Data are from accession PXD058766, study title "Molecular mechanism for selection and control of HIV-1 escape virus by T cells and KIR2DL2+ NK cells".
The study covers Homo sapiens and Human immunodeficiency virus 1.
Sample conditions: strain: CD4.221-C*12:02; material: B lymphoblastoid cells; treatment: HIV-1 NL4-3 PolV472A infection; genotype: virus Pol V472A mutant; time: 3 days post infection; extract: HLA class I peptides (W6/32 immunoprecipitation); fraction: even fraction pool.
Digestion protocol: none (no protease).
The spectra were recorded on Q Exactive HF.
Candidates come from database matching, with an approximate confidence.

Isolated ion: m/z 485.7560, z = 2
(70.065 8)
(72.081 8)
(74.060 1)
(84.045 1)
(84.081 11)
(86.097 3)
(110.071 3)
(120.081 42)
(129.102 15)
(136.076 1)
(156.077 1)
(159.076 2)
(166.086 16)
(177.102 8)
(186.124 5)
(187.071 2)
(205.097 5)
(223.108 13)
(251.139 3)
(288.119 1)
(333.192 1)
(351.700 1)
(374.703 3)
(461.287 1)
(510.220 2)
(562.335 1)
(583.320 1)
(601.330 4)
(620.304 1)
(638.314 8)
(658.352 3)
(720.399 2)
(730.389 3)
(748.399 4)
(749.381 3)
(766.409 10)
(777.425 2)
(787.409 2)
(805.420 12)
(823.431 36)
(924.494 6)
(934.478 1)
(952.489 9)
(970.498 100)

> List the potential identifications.
FGKKTGEGF 99%

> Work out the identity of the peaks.
166.09 (y1); 223.11 (y2); 510.22 (y5); 638.31 (y6); 766.41 (y7); 823.43 (y8); 205.10 (b2); 333.19 (b3); 461.29 (b4); 562.34 (b5); 748.40 (b7); 374.70 (b7^2+); 805.42 (b8); 620.30 (y6-H2O); 749.38 (y7-NH3); 730.39 (b7-H2O); 787.41 (b8-H2O); 177.10 (a2); 720.40 (a7); 777.43 (a8); 970.50 (p); 159.08 (internal TG); 186.12 (internal GK); 187.07 (internal GE); 288.12 (internal TGE); 74.06 (immonium T); 84.05 (immonium E-H2O); 84.08 (immonium K-NH3); 120.08 (immonium F)

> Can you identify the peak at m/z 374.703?
The ion b7^2+ accounts for m/z 374.703: the first 7 residues (FGKKTGE), charge 2+.

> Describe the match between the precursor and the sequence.
That is an error of +5.6 ppm, since the calculated m/z is 485.7533.

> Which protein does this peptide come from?
Hydroxyacyl-coenzyme A dehydrogenase, mitochondrial (HADH, Q16836, Homo sapiens), residues 302 to 310.

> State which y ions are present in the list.
y1, y2, y5, y6, y7 and y8.